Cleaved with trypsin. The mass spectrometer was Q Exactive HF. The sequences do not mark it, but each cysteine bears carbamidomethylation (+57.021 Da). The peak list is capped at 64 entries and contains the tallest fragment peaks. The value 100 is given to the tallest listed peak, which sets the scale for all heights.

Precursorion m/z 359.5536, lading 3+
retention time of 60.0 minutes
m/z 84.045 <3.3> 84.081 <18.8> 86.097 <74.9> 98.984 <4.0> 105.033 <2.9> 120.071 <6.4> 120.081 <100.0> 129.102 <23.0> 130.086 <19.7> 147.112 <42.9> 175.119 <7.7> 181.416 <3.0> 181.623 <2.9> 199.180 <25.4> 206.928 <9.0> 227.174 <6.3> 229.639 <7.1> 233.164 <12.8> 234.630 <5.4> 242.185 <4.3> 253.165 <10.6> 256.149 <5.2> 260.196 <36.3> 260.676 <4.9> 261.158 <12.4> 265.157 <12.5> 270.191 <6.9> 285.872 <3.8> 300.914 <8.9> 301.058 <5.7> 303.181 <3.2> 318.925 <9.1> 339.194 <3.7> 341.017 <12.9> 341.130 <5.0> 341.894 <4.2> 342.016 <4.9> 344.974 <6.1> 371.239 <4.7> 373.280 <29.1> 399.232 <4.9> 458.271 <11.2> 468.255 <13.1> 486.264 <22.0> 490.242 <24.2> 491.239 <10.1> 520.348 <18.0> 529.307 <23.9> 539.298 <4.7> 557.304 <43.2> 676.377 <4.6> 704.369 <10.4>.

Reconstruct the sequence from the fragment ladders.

Precursor neutral mass is 1075.639 Da (m/z 359.5536, charge state 3+).

y ions in order from the C-terminus, measured from water plus a proton (19.018):
y1 147.112: +128.094 = K
y2 260.196: +113.084 = L/I
y3 373.280: +113.084 = L/I
y4 520.348: +147.068 = F
Going from the last y ion to the whole peptide (MH+): 556.30 = a stretch of undetermined residues

From a start of one proton (1.007), the b ions read from the N-terminal end:
b2 270.191: +269.184 = possibly L/I + R (order not shown)
b3 399.232: +129.041 = E
b4 486.264: +87.032 = S
b5 557.304: +71.040 = A
b6 704.369: +147.065 = F
Last b -> MH+ - H2O (whole peptide): 354.27 = a stretch of undetermined residues

Together the steps give [269.184 Da]ESAFLLK, with each open stretch written as its mass. Any L could be I.

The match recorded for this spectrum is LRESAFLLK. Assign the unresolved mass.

269.184: LR, 269.185 by calculation
Whole peptide: calculated 1075.639 Da, measured 1075.639.

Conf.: high, 99%
Peak assignments:
  84.045 immonium E-H2O
  84.081 immonium K-NH3
  86.097 immonium L/I
  120.081 immonium F
  129.102 y_1-H2O
  130.086 y_1-NH3
  147.112 y_1
  199.180 int LL-CO
  227.174 int LL
  233.164 int FL-CO
  234.630 b_4-H2O²⁺
  242.185 y_2-H2O
  253.165 b_2-NH3
  260.196 y_2
  260.676 y_4²⁺
  261.158 int FL
  270.191 b_2
  371.239 a_3
  373.280 y_3
  399.232 b_3
  458.271 a_4
  468.255 b_4-H2O
  486.264 b_4
  520.348 y_4
  529.307 a_5
  539.298 b_5-H2O
  557.304 b_5
  676.377 a_6
  704.369 b_6